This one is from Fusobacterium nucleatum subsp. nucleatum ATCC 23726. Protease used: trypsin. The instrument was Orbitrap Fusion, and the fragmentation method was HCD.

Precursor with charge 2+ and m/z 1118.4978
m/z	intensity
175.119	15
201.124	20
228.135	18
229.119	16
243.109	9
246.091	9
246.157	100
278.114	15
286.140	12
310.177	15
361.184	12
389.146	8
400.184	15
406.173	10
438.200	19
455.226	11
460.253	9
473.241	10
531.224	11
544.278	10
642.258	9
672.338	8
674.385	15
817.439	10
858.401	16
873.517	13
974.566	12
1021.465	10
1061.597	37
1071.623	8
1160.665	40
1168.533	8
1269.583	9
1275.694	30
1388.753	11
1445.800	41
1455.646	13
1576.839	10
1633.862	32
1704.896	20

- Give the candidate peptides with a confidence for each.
  EVYNQFGETFYGEQAYYK
Est. probability: 0.99

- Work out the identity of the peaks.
  a2 201.12, b2 229.12, y2 310.18, y3 473.24, y4 544.28, y5 672.34, y7 858.40, y8 1021.47, y9 1168.53, y10 1269.58, y12 1455.65

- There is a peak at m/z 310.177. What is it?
  The ion at m/z 310.177 is y2, corresponding to the last 2 residues (YK), charge 1+.

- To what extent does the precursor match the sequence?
  Against the calculated m/z of 1118.4971, the error is +0.6 ppm.

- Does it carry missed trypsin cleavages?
  No site was missed.

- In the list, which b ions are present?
  b2.